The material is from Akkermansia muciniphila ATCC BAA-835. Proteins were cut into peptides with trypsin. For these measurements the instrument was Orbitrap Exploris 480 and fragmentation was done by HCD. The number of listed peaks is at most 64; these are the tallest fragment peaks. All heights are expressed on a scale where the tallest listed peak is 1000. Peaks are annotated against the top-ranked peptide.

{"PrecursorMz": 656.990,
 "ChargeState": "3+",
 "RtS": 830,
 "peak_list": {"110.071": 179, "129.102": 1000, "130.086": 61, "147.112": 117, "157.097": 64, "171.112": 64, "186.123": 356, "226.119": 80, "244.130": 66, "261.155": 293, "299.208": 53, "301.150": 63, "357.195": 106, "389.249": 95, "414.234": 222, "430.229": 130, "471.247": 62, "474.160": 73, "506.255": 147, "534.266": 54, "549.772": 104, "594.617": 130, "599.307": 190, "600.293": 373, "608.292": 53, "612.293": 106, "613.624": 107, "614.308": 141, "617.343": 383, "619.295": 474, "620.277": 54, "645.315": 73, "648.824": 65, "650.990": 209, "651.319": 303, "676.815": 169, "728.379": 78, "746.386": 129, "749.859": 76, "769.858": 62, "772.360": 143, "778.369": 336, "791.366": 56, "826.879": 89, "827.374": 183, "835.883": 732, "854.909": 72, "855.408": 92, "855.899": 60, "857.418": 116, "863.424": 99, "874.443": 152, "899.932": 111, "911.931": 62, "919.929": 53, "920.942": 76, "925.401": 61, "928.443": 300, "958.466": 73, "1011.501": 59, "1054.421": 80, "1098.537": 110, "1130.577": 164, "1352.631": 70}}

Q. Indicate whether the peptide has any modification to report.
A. No, nothing to report.

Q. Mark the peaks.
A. 147.112 [y1 +K]; 261.155 [y2 +N]; 389.249 [y3 +K]; 617.343 [y5 +PM]; 746.386 [y6 +E]; 874.443 [y7 +Q]; 1011.501 [y8 +H]; 506.255 [y8(2+)]; 1098.537 [y9 +S]; 549.772 [y9(2+)]; 599.307 [y10(2+) +V]; 749.859 [y12(2+) +WD]; 778.369 [y13(2+) +G]; 835.883 [y14(2+) +D]; 899.932 [y15(2+) +K]; 600.293 [y15(3+)]; 928.443 [y16(2+) +G]; 619.295 [y16(3+)]; 171.112 [b2 +LG]; 299.208 [b3 +K]; 414.234 [b4 +D]; 772.360 [b7 +GWD]; 958.466 [b9 +VS]; 612.293 [b11(2+) +HQ]; 1352.631 [b12 +E]; 676.815 [b12(2+)]; 854.909 [b15(2+) +PMK]; 911.931 [b16(2+) +N]; 129.102 [y1-H2O]; 130.086 [y1-NH3]; 244.130 [y2-NH3]; 728.379 [y6-H2O]; 857.418 [y7-NH3]; 769.858 [y13-NH3(2+)]; 826.879 [y14-H2O(2+)]; 827.374 [y14-NH3(2+)]; 919.929 [y16-NH3(2+)]; 650.990 [parent-H2O(3+)]; 651.319 [parent-NH3(3+)]; 186.123 [internal GK]; 301.150 [internal GKD]; 357.195 [internal PMK]; 474.160 [internal DGWD]; 110.071 [H immonium]; 855.408 [b15(2+) 13C]

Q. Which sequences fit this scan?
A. LGKDGWDVSHQEPMKNK
Confidence: firm
Other possibilities: none